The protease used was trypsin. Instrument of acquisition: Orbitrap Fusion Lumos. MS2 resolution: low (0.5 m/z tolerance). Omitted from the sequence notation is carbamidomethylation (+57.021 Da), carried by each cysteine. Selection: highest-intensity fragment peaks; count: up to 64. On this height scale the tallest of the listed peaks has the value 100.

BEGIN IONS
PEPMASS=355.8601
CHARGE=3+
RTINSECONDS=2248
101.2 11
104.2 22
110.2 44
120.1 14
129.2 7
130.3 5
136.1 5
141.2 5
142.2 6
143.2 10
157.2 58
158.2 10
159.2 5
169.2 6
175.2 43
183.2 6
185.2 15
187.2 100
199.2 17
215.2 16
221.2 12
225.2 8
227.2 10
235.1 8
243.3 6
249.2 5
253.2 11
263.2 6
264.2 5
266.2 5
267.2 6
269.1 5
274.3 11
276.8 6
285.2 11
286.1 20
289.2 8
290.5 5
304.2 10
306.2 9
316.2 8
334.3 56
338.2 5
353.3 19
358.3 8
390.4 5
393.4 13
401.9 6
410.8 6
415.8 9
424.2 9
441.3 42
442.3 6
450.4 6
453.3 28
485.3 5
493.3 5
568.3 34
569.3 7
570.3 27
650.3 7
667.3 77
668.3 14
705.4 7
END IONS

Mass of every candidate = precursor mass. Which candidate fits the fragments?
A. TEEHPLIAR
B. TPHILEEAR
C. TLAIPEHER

The answer is C.

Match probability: 99%
Peak identities:
mz,ion
110.2,imm H
157.2,y(1)-H2O
175.2,y(1)
187.2,a(2)
215.2,b(2)
221.2,y(3)^2
304.2,y(2)
334.3,y(5)^2
424.2,y(3)-NH3
441.3,y(3)
442.3,y(3) isotope
570.3,y(4)
650.3,y(5)-NH3
667.3,y(5)
668.3,y(5) isotope